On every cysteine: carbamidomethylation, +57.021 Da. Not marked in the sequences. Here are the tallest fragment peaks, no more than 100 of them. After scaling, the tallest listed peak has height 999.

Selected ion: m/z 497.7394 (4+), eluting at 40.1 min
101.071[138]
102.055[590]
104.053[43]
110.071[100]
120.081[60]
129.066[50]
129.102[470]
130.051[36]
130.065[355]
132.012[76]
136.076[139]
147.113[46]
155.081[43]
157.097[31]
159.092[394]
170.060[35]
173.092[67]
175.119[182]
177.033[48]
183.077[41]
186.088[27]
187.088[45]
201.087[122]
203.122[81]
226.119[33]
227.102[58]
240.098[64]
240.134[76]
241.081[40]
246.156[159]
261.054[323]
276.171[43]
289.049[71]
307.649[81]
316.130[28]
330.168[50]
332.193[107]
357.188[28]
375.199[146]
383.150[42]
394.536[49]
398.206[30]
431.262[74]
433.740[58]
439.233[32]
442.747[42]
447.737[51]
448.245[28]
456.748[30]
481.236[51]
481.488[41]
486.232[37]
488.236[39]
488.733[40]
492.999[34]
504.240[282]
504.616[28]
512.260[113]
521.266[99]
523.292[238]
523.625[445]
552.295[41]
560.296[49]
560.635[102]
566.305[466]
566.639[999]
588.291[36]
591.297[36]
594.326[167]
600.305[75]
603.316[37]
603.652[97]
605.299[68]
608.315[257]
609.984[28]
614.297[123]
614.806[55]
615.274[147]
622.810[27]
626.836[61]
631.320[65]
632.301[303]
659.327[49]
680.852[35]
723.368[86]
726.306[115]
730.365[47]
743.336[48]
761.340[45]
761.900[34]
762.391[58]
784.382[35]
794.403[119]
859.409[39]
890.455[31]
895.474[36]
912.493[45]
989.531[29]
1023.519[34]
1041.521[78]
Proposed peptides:
1) EKGKSPEGVEWEQEEAR [99%]
Modifications: none; Bonds covered: 8 of 16; Residues whose order the peaks leave open: E1-V9
Marked peaks:
| m/z | ion |
|---|---|
| 175.119 | y1 |
| 246.156 | y2 |
| 375.199 | y3 |
| 504.240 | y4 |
| 632.301 | y5 |
| 761.340 | y6 |
| 456.748 | b9^2+ |
| 1041.521 | b10 |
| 521.266 | b10^2+ |
| 614.297 | b11^2+ |
| 357.188 | y3-18 |
| 486.232 | y4-18 |
| 615.274 | y5-17 |
| 307.649 | y5-18^2+ |
| 743.336 | y6-18 |
| 240.134 | b2-18 |
| 398.206 | b8-18^2+ |
| 447.737 | b9-18^2+ |
| 1023.519 | b10-18 |
| 512.260 | b10-18^2+ |
| 605.299 | b11-18^2+ |
| 102.055 | a1 |
| 101.071 | imm(Q) |
| 159.092 | imm(W) |

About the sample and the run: Sample conditions: material: tempeh; extract: SDS lysate, S-Trap tryptic peptides. The proteins had been digested by trypsin. The peptide ions were fragmented by HCD; the mass spectrometer was Orbitrap Exploris 480.